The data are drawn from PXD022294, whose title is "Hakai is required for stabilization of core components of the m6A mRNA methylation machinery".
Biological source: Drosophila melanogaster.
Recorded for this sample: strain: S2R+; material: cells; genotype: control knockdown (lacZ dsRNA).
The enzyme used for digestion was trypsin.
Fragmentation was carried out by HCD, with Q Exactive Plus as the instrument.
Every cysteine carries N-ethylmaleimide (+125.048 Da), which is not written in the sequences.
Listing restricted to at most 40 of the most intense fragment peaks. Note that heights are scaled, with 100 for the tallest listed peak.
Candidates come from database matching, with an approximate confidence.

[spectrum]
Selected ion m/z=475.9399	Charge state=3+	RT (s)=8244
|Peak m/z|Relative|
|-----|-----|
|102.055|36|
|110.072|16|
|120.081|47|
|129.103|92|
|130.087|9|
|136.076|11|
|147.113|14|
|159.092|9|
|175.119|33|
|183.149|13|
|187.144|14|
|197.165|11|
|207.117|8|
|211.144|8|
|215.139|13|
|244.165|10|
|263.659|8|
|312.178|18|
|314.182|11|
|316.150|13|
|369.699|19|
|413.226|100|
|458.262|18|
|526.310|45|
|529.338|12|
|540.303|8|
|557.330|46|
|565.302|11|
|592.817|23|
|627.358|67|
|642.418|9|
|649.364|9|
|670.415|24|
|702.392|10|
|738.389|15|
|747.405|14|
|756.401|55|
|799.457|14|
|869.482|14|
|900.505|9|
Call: KITDVLETITHR - very strong
Mods: none | Explained intensity: 72% | Cleavages seen: 10 of 11 | Protein: Zinc finger protein indra (indra, Q8IRH5) | Residues: 42-53 | Species: Drosophila melanogaster | Residues whose order the peaks leave open: T3-D4
Fragment ions: 413.226: y3 | 627.358: y5 | 756.401: y6 | 557.330: b5 | 526.310: y4 | 102.055: imm E | 175.119: y1 | 670.415: b6 | 592.817: y10++ | 369.699: y6-H2O++ | 458.262: b4 | 312.178: y2 | 110.072: imm H | 738.389: y6-H2O | 187.144: IT-CO internal | 799.457: b7 | 869.482: y7 | 316.150: TDV internal | 215.139: IT internal | 529.338: a5 | 314.182: y5++ | 649.364: y11++ | 642.418: a6 | 900.505: b8 | 263.659: y4++ | 207.117: y3++ | 540.303: b5-NH3